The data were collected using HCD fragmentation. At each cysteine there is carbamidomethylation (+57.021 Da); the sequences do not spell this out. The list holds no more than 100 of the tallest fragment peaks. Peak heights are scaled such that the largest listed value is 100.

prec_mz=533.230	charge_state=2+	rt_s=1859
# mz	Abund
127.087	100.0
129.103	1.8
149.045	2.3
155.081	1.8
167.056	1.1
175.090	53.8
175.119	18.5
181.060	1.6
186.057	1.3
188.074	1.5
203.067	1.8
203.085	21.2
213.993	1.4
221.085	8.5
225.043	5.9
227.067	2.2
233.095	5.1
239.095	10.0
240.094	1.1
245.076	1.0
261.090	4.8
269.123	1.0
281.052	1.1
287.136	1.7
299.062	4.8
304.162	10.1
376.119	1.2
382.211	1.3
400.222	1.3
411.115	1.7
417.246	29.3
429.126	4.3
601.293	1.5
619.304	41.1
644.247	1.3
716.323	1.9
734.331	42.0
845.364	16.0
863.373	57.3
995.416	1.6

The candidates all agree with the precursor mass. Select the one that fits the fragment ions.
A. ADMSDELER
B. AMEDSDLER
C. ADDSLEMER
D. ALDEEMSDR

B, i.e. AMEDSDLER.

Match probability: 99%
Interpreted peaks:
ion	m/z
y1	175.12
y2	304.16
y3	417.25
y5	619.30
y6	734.33
y7	863.37
b2	203.09
y2-NH3	287.14
y3-NH3	400.22
y5-H2O	601.29
y6-H2O	716.32
y7-H2O	845.36
a2	175.09
internal-DS	203.07
internal-ED-H2O	227.07
internal-ME-CO	233.10
internal-ED	245.08
internal-ME	261.09
internal-MED	376.12